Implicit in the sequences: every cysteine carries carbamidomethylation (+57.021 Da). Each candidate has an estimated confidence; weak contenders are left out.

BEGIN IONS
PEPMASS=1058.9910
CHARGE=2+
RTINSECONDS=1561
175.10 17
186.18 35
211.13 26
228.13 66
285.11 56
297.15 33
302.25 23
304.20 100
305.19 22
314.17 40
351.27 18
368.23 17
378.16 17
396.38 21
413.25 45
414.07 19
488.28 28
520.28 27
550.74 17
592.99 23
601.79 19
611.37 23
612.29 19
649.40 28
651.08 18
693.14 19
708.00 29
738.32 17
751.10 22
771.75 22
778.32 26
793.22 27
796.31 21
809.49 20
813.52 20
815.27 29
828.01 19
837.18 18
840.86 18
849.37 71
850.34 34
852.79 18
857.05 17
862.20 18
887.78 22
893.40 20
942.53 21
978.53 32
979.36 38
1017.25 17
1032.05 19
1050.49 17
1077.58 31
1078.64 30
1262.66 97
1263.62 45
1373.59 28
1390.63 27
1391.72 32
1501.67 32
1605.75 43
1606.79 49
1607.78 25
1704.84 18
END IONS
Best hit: VQGQVSQQGQVEAEETDER - firm
Formula: C84H137N27O37
Theoretical neutral mass: 2115.9669 Da
Cleavages seen: 14 of 18
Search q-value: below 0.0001
Protein match: Leukocyte receptor cluster member 1 homolog (Leng1, Q9DB98)
Location: 218-236
Ions assigned: 304.20 (y2); 1262.66 (y11); 849.37 (y7); 228.13 (b2); 285.11 (b3); 1606.79 (y14 isotope); 1263.62 (y11 isotope); 413.25 (b4); 1605.75 (y14); 850.34 (y7 isotope); 978.53 (y8); 1501.67 (y13-NH3); 1077.58 (y9); 1373.59 (y12-NH3); 649.40 (y5); 1390.63 (y12); 520.28 (y4); 211.13 (b2-NH3); 778.32 (y6); 1704.84 (y15); 175.10 (y1)

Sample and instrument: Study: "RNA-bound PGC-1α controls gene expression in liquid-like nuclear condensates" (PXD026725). This sample is of Mus musculus origin. C2C12 myotube nuclear extracts incubated with His-tagged PGC-1α CTD (or no bait), RNase A or RNasin pretreatment; His pull-down, TCA precipitation, trypsin digest, C18 cleanup; nanoLC-MS/MS DDA on Orbitrap Fusion Lumos; Progenesis export. The peptides result from digestion with trypsin. Fragment masses are of low resolution, good to about 0.5 m/z.